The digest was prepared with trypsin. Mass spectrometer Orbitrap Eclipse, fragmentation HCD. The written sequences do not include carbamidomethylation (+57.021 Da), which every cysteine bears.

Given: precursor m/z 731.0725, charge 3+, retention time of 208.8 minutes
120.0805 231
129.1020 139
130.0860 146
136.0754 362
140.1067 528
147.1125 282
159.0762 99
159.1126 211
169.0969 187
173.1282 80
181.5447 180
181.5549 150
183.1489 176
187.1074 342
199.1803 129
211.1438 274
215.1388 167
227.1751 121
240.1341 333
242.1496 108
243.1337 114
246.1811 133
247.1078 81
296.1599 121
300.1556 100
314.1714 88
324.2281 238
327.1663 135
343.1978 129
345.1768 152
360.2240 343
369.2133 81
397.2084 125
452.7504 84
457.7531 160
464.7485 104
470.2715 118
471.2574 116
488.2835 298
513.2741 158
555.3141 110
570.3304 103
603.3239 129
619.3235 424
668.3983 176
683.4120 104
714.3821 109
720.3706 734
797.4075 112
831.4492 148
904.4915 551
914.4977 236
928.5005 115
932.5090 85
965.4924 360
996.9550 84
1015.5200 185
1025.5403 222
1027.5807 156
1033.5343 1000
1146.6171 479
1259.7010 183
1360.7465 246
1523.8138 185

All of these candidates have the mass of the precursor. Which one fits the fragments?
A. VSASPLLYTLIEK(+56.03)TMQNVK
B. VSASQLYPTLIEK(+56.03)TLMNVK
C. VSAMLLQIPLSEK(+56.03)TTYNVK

A
Per candidate, the matched b and y ions number 18 for A, 5 for B and 4 for C.

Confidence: 90%
Marked peaks: 129.10 (y1-H2O), 130.09 (y1-NH3), 136.08 (Y immonium), 147.11 (y1), 159.08 (int SA), 159.11 (a2), 169.10 (b2-H2O), 183.15 (int PL-CO), 187.11 (b2), 199.18 (int LL-CO), 211.14 (int PL), 215.14 (int TL), 227.18 (int LL), 240.13 (b3-H2O), 243.13 (int IE), 246.18 (y2), 296.16 (int EK(+56.03)-H2O), 314.17 (int EK(+56.03)), 324.23 (int PLL), 327.17 (b4-H2O), 343.20 (y3-NH3), 345.18 (b4), 360.22 (y3), 369.21 (int ASPL), 452.75 (y7^2), 470.27 (y4-H2O), 471.26 (y4-NH3), 488.28 (y4), 555.31 (b6), 619.32 (y5), 668.40 (b7), 720.37 (y6), 904.49 (y7), 914.50 (b9-H2O), 932.51 (b9), 1015.52 (y8-H2O), 1027.58 (b10-H2O), 1033.53 (y8), 1146.62 (y9), 1259.70 (y10), 1360.75 (y11), 1523.81 (y12)